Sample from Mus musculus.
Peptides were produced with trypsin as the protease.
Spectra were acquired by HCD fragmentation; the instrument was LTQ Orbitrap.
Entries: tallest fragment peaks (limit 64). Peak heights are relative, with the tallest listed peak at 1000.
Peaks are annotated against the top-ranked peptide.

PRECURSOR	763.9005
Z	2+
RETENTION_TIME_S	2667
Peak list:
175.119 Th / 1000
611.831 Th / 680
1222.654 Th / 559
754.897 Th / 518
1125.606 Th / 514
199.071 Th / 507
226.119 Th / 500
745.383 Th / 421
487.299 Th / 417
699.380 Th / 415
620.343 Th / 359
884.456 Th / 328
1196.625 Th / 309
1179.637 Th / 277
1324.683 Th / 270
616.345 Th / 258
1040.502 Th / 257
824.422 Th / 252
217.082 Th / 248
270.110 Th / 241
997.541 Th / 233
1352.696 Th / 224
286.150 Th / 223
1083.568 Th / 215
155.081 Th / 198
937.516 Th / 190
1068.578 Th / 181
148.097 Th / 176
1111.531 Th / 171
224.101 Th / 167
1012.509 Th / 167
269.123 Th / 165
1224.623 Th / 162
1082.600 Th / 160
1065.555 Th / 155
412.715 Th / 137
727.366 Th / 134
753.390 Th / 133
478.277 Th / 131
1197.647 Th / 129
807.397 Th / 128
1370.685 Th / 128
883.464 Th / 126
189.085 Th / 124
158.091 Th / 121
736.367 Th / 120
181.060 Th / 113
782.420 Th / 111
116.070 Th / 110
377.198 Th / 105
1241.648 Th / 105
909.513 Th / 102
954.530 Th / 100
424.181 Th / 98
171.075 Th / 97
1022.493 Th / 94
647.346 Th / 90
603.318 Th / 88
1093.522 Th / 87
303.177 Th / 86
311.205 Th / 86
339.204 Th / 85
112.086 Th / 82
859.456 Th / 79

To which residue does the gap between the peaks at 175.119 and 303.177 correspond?
Gap of 128.058 observed, consistent with residue mass 128.059 for glutamine (Q).

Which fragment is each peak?
175.119  y1
303.177  y2
487.299  y4
616.345  y5
745.383  y6
620.343  y11++
699.380  y13++
217.082  b2
782.420  b8
1040.502  b10
1111.531  b11
1224.623  b12
1352.696  b13
158.091  y1-NH3
286.150  y2-NH3
727.366  y6-H2O
884.456  y7-NH3
997.541  y8-NH3
1068.578  y9-NH3
1125.606  y10-NH3
1222.654  y11-NH3
611.831  y11-NH3++
647.346  y12-NH3++
199.071  b2-H2O
270.110  b3-H2O
424.181  b5-H2O
1022.493  b10-H2O
1093.522  b11-H2O
189.085  a2
1012.509  a10
1196.625  a12
1324.683  a13
754.897  parent-H2O++
155.081  PG internal
226.119  APG internal
339.204  PGAL internal
112.086  imm. R-NH3

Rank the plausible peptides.
ESAPGALREEALQR
Conf.: 99%

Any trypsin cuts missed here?
Missed cleavage count: 1; located after R8.

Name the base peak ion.
The peak at m/z 175.119 belongs to y1, i.e. the last residue (R), charge 1+.